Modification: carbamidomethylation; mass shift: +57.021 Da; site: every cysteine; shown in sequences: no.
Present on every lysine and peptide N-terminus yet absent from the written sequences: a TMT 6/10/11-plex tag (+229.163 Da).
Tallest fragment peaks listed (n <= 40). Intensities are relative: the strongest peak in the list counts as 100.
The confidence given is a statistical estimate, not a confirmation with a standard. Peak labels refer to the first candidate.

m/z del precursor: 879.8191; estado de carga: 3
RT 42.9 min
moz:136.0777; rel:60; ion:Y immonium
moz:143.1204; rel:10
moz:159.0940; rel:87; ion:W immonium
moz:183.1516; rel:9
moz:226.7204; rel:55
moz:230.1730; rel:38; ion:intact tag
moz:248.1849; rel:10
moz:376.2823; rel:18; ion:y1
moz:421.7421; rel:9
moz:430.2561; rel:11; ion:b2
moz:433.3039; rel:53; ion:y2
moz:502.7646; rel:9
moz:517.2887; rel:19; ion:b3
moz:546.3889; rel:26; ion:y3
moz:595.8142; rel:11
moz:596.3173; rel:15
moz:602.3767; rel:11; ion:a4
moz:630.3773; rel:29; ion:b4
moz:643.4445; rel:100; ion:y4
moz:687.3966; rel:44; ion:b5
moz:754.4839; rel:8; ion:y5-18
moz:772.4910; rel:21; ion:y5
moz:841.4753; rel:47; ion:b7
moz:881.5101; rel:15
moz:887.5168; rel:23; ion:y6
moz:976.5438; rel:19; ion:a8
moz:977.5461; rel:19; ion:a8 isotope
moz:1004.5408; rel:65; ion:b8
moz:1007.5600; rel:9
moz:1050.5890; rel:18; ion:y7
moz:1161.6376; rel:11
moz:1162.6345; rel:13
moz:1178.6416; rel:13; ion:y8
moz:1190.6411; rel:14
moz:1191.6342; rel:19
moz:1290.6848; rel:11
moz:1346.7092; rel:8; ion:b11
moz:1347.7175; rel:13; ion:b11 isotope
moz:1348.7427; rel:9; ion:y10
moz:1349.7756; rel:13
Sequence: AESLGPGYWVGIQYDEPLGK
Chance of being right: 0.99
Formula: C117[13C]8H187N25[15N]2O35
Precursor mass error: +17.5 ppm
Explained intensity: 76%
Backbone bonds with an ion: 16 of 19
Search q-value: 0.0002
Residues the ladder does not order: A1-E2, P6-G7, W9-V10

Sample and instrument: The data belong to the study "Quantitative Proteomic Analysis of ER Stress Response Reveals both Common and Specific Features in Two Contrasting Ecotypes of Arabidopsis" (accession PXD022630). The material is from Arabidopsis thaliana. Recorded for this sample: material: whole seedlings. The peptides come from proteins digested with trypsin. The mass spectrometer used was Q Exactive, with HCD as the fragmentation method.